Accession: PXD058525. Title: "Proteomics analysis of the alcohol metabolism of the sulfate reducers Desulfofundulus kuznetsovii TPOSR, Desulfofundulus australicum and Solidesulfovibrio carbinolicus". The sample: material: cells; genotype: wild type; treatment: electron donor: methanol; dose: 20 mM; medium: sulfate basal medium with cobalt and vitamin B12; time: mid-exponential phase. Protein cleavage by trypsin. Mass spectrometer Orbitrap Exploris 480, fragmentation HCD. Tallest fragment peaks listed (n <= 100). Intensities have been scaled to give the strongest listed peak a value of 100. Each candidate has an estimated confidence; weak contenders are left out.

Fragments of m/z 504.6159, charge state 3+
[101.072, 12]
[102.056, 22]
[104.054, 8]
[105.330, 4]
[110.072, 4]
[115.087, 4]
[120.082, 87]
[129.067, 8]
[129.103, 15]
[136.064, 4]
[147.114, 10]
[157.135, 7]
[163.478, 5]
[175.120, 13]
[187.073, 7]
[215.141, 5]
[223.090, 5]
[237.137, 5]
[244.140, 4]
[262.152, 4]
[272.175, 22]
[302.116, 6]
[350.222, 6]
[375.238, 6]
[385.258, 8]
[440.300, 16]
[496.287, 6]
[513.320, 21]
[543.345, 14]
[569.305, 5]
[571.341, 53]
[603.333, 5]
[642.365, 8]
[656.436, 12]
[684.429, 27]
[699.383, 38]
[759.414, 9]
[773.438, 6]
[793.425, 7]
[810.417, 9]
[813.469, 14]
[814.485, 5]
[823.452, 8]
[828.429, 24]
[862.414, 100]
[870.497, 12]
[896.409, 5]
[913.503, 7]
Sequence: RLLGMLEGEQLPR (probable, 90%)
Modified residues: none
Chemical formula: C65H114N20O19S
Precursor mass error: -2.1 ppm
Bond coverage: 9 of 12
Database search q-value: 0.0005
Neutral mass: 1510.826 Da
Explained peaks: b5 = 571.341 | y6 = 699.383 | b6 = 684.429 | y7 = 828.429 | y2 = 272.175 | imm E = 102.056 | y4 = 513.320 | b4 = 440.300 | a5 = 543.345 | b7 = 813.469 | y1 = 175.120 | a6 = 656.436 | imm Q = 101.072 | b8 = 870.497 | y7-H2O = 810.417 | y3 = 385.258 | y5 = 642.365 | imm M = 104.054 | int. EG = 187.073 | y4-NH3 = 496.287